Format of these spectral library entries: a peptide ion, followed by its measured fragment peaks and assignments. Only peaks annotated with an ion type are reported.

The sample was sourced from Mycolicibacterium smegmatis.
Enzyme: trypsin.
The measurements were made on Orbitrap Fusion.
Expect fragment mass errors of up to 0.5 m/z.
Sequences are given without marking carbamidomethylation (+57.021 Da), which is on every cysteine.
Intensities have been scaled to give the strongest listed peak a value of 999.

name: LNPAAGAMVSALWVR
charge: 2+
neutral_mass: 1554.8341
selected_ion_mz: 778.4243
peak_list:
  159.2: 148  # W immonium
  175.2: 407  # y1
  200.2: 155  # a2
  211.1: 238  # b2-NH3
  228.1: 331  # b2
  257.2: 179  # y2-NH3
  297.1: 259  # a3
  325.2: 173  # b3
  368.2: 217  # a4
  467.2: 137  # b5
  644.5: 239  # y5
  664.9: 999  # y13²⁺
  713.5: 203  # y6-H2O
  731.3: 534  # y6
  808.5: 277  # b9-NH3
  809.4: 173  # b9-NH3 iso1
  830.5: 437  # y7
  961.5: 369  # y8
  962.5: 203  # y8 iso1
  1032.6: 309  # y9
  1089.6: 759  # y10
  1090.8: 213  # y10 iso1
  1160.7: 485  # y11
  1161.7: 140  # y11 iso1
  1231.7: 133  # y12
  1328.7: 238  # y13
Confidence: almost certain, 99%